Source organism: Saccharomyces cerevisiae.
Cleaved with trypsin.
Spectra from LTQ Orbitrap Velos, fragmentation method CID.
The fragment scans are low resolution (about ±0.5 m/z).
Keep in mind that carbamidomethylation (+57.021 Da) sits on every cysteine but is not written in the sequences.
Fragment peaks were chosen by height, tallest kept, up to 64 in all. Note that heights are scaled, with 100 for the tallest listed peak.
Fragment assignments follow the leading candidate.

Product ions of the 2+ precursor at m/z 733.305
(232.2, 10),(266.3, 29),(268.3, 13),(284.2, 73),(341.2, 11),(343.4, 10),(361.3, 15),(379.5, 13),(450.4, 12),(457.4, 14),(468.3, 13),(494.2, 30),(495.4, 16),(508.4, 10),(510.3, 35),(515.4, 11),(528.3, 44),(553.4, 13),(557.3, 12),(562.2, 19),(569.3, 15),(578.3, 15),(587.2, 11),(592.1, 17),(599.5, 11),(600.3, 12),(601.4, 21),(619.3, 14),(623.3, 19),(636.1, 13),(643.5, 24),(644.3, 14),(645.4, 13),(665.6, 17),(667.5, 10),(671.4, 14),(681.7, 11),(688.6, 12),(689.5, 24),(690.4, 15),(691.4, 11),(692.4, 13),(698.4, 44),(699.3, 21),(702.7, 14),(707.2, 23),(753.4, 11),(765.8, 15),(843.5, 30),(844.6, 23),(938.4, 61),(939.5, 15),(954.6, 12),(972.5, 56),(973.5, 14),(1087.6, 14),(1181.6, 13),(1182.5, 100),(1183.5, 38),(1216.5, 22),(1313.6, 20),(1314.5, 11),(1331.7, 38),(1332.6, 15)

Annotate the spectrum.
232.2: b_2-18 | 266.3: y_2-18 | 284.2: y_2 | 361.3: b_3-18 | 494.2: b_4 | 528.3: y_4 | 623.3: b_5 | 843.5: y_7 | 938.4: b_8 | 939.5: b_8 isotope | 972.5: y_8 | 973.5: y_8 isotope | 1087.6: y_9 | 1182.5: b_10 | 1183.5: b_10 isotope | 1216.5: y_10 | 1313.6: b_11 | 1331.7: y_11 | 1332.6: y_11 isotope

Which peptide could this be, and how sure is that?
K[Label:13C(6)]DEDEEADEDMK[Label:13C(6)] (prob. 0.99)

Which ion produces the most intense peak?
The peak at m/z 1182.5 is the ion b_10, which here means the first 10 residues (KDEDEEADED), charge 1+.